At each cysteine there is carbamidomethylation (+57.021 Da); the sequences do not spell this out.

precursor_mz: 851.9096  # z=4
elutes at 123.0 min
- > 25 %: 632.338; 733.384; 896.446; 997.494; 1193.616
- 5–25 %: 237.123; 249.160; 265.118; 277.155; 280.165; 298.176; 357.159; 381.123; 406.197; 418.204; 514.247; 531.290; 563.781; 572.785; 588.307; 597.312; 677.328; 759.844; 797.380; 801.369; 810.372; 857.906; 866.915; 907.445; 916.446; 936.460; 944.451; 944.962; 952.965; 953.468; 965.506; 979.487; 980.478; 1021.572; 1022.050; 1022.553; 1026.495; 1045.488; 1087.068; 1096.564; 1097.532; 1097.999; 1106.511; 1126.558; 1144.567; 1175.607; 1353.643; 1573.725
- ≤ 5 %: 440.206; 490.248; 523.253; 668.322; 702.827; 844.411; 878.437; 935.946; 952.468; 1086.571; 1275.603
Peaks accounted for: 418.204 -> y3, 531.290 -> y4, 632.338 -> y5, 733.384 -> y6, 896.446 -> y7, 997.494 -> y8, 1096.564 -> y9, 1193.616 -> y10, 597.312 -> y10++, 1353.643 -> y11, 677.328 -> y11++, 1573.725 -> y13, 797.380 -> b7, 944.451 -> b8, 1045.488 -> b9, 523.253 -> b9++, 1144.567 -> b10, 572.785 -> b10++, 1275.603 -> b11, 702.827 -> b12++, 759.844 -> b13++, 810.372 -> b14++, 866.915 -> b15++, 916.446 -> b16++, 944.962 -> b17++, 1026.495 -> b18++, 1106.511 -> b19++, 878.437 -> y7-H2O, 979.487 -> y8-H2O, 980.478 -> y8-NH3, 490.248 -> y8-H2O++, 1175.607 -> y10-H2O, 588.307 -> y10-H2O++, 668.322 -> y11-H2O++, 514.247 -> b9-H2O++, 1126.558 -> b10-H2O, 563.781 -> b10-H2O++, 801.369 -> b14-H2O++, 857.906 -> b15-H2O++, 907.445 -> b16-H2O++, 935.946 -> b17-H2O++, 1097.999 -> b19-NH3++, 237.123 -> int. TY-CO, 265.118 -> int. TY, 280.165 -> int. PVT-H2O, 298.176 -> int. PVT, 357.159 -> int. CPV, 381.123 -> int. GYC
Ranked matches:
1) TKHEN(deam)SVFTVMENTLVGYCPVTYTTLNER - 90%
Mass error: +0.8 ppm
Share of listed intensity explained: 83%
Cleavages seen: 20 of 28
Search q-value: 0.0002
Protein: Vitellogenin (NEMVEDRAFT_v1g205229, A7S177)
Location: 217-245
Neutral mass: 3403.609 Da

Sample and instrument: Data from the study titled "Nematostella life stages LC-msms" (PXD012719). In terms of species, the sample is from Nematostella vectensis. Protease used: trypsin. Instrument: Q Exactive; fragmentation: HCD.